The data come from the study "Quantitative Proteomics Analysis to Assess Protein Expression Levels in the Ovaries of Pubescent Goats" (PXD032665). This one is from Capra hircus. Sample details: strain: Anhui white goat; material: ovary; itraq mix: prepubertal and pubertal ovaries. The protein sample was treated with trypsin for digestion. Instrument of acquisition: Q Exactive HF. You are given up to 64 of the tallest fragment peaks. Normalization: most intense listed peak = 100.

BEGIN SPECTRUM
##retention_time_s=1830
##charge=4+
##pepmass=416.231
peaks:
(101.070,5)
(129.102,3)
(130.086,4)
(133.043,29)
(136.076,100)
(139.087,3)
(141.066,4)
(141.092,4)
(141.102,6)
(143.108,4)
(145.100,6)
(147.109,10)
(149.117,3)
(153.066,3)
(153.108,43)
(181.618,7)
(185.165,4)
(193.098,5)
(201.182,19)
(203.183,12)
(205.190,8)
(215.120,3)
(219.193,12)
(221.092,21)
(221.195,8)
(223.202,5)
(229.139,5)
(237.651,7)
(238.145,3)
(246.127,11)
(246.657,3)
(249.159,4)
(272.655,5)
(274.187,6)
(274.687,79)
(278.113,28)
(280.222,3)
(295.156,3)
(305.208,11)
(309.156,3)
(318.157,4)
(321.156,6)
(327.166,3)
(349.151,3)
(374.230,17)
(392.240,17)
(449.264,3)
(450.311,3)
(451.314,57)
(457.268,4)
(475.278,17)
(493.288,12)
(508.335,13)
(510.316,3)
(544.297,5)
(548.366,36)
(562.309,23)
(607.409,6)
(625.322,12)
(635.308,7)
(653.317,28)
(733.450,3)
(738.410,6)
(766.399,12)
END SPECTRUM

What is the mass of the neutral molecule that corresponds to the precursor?
Computed: 1660.895 Da. Method: (m/z − 1.00728) × 4.

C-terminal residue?
Lysine, K.

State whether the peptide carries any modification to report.
Yes. Modification list: an iTRAQ 8-plex tag on the N-terminus, carbamidomethylation on C3 and an iTRAQ 8-plex tag on K10.

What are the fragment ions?
- 451.314: y1
- 548.366: y2
- 274.687: y2(2+)
- 733.450: y5
- 392.240: b1
- 493.288: b2
- 653.317: b3
- 766.399: b4
- 475.278: b2-H2O
- 635.308: b3-H2O
- 625.322: a3
- 738.410: a4
- 193.098: YG-CO internal
- 221.092: YG internal
- 278.113: YGG internal
- 349.151: YGGA internal
- 133.043: imm(C(cam))
- 136.076: imm(Y)
- 305.208: intact tag

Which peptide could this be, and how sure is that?
[iTRAQ8plex]-STC[Carbamidomethyl]IYGGAPK[iTRAQ8plex] 0.99

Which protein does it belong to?
RNA helicase (DDX17, A0A452FIP5), residues 275 to 284; it is shared, with other genes numbering 3.

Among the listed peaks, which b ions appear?
b1, b2, b3 and b4.

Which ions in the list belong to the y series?
y1, y2 and y5.